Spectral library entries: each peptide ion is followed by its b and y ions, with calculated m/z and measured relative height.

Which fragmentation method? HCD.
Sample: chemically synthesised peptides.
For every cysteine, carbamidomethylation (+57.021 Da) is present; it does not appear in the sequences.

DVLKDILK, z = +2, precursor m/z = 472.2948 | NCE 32
147.113	75	y1
215.103	46	b2
260.197	18	y2
328.187	7	b3
365.247	33	y6^2
373.281	19	y3
414.781	18	y7^2
456.282	5	b4
488.308	27	y4
571.309	36	b5
616.403	54	y5
684.393	40	b6
729.487	100	y6
797.477	10	b7

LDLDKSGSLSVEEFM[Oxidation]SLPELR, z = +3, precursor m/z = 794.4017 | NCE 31
175.119	10	y1
229.118	16	b2
257.653	5	y4^2
288.203	19	y2
342.202	2	b3
417.246	4	y3
431.229	3	y7^2
457.229	5	b4
465.251	1	b9^2
504.763	6	y8^2
508.767	4	b10^2
514.298	100	y4
558.301	2	b11^2
585.324	3	b5
622.822	5	b12^2
627.382	15	y5
633.805	1	y10^2
672.356	3	b6
687.343	5	b13^2
714.414	43	y6
729.378	2	b7
760.878	1	b14^2
783.398	1	y13^2
816.410	4	b8
834.395	1	b15^2
861.450	18	y7
929.494	6	b9
1008.518	11	y8
1016.526	10	b10
1020.501	1	y18^2
1115.594	5	b11
1137.561	6	y9
1244.637	4	b12
1266.604	5	y10
1365.672	1	y11
1373.679	5	b13
1520.748	1	b14

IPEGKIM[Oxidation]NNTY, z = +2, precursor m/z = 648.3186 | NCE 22
182.081	2	y1
211.144	5	b2
283.129	5	y2
340.187	3	b3
397.172	1	y3
478.729	1	y8^2
507.258	4	b9^2
511.215	2	y4
525.303	2	b5
543.250	1	y9^2
557.782	18	b10^2
591.777	100	y10^2
638.387	2	b6
658.250	2	y5
771.334	1	y6
785.423	2	b7
899.466	2	b8
956.451	5	y8
1013.508	3	b9
1085.493	10	y9
1114.556	1	b10
1182.546	7	y10

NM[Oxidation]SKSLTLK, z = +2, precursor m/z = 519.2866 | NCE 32
147.113	74	y1
260.197	30	y2
262.086	48	b2
345.231	2	y6^2
349.118	7	b3
361.245	20	y3
388.747	7	y7^2
389.692	2	b7^2
462.265	51	y8^2
474.329	6	y4
477.213	3	b4
561.361	47	y5
564.245	4	b5
677.329	5	b6
689.456	22	y6
776.488	100	y7
778.376	14	b7
891.460	7	b8
923.523	4	y8

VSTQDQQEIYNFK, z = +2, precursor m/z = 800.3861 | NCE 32
147.113	20	y1
187.108	19	b2
288.155	1	b3
294.181	45	y2
408.224	54	y3
416.214	3	b4
531.241	7	b5
535.269	1	y8^2
571.287	100	y4
656.812	3	y10^2
659.299	3	b6
684.372	39	y5
707.336	3	y11^2
750.852	1	y12^2
787.358	2	b7
813.414	40	y6
916.401	3	b8
941.473	27	y7
1029.485	1	b9
1069.531	23	y8
1184.558	58	y9
1306.591	1	b11
1312.617	11	y10
1413.664	7	y11
1500.697	5	y12

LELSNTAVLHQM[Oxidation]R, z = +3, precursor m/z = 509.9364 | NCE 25
175.119	2	y1
243.134	40	b2
294.140	2	y4^2
356.218	2	b3
400.216	2	y6^2
435.734	4	y7^2
450.213	3	y3
486.258	5	y8^2
543.280	10	y9^2
586.796	35	y10^2
643.338	100	y11^2
658.341	5	b6
700.356	6	y5
707.859	27	y12^2
799.424	5	y6

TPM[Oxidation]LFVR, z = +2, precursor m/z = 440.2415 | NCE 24
175.119	14	y1
199.108	9	b2
274.187	11	y2
341.191	11	y5^2
389.718	100	y6^2
421.256	18	y3
534.340	16	y4
681.375	21	y5
778.428	4	y6

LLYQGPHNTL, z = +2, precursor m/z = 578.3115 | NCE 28
132.102	2	y1
227.175	44	b2
233.150	3	y2
383.696	2	y7^2
390.239	7	b3
405.219	3	b7^2
462.240	2	b8^2
465.227	15	y8^2
484.251	8	y4
512.764	2	b9^2
518.297	2	b4
521.769	3	y9^2
575.319	1	b5
581.304	10	y5
638.326	48	y6
766.384	14	y7
923.473	2	b8
929.448	100	y8
1024.521	2	b9
1042.532	18	y9

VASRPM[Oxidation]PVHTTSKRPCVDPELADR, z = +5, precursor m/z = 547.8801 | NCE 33
171.113	11	b2
175.119	37	y1
181.095	2	y3^2
237.637	8	y4^2
290.146	17	y2
329.671	3	b6^2
350.685	16	y6^2
361.183	100	y3
378.197	3	b7^2
474.267	97	y4
496.261	8	b9^2
546.785	6	b10^2
548.611	7	y14^3
603.310	13	y5
607.979	3	b16^3
627.979	4	y16^3
641.001	7	b17^3
658.334	32	b6
679.344	85	b18^3
693.353	3	y18^3
700.362	32	y6
711.695	16	b19^3
728.372	5	y12^2
754.709	24	b20^3
755.387	26	b7
771.888	5	y13^2
822.412	6	y14^2
854.455	6	b8
872.936	13	y15^2
941.465	4	y16^2
1018.512	6	b18^2

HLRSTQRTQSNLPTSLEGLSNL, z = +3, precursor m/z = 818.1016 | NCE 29
132.102	6	y1
246.145	13	y2
333.177	11	y3
632.325	3	y6
655.340	10	b11^2
711.882	45	b12^2
810.932	16	b14^2
832.441	3	y8
854.448	25	b15^2
910.990	29	b16^2
975.511	50	b17^2
980.538	9	b8
1004.022	100	b18^2
1060.564	30	b19^2
1104.080	17	b20^2
1161.101	7	b21^2

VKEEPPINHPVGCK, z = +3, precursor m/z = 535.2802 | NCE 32
147.113	3	y1
228.171	8	b2
280.647	4	y5^2
292.158	1	b5^2
307.143	2	y2
340.684	1	b6^2
349.176	2	y6^2
357.213	4	b3
364.165	7	y3
406.198	1	y7^2
454.248	1	b8^2
462.740	1	y8^2
463.233	3	y4
486.256	2	b4
511.266	10	y9^2
522.777	1	b9^2
559.792	100	y10^2
560.286	76	y5
571.304	1	b10^2
583.309	1	b5
620.838	1	b11^2
624.314	2	y11^2
649.349	1	b12^2
688.835	6	y12^2
697.345	3	y6
729.364	1	b13^2
752.882	2	y13^2
793.445	1	b7
811.388	4	y7
907.488	2	b8
924.472	2	y8
1021.525	6	y9
1044.547	1	b9
1118.578	4	y10

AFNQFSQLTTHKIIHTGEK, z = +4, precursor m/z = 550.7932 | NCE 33
147.113	100	y1
219.113	45	b2
333.177	10	y3
434.225	31	y4
531.806	24	y9^2
571.283	32	y5
580.653	10	y15^3
632.854	38	y11^2
642.339	12	b17^3
684.367	27	y6
689.396	65	y12^2
753.425	26	y13^2
796.941	81	y14^2
797.452	93	y7
870.476	76	y15^2
925.547	22	y8

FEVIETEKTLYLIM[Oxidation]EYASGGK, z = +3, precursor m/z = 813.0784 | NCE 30
147.113	25	y1
261.156	100	y3
277.118	18	b2
348.188	26	y4
419.225	33	y5
429.687	14	y8^2
486.229	29	y9^2
582.288	34	y6
711.331	43	y7
731.368	14	y13^2
858.366	72	y8
910.461	39	y16^2
971.450	51	y9
974.982	17	y17^2
1077.546	21	b9
1089.040	48	b18^2
1190.630	18	b10
1247.598	24	y11
1353.694	23	b11
1461.729	17	y13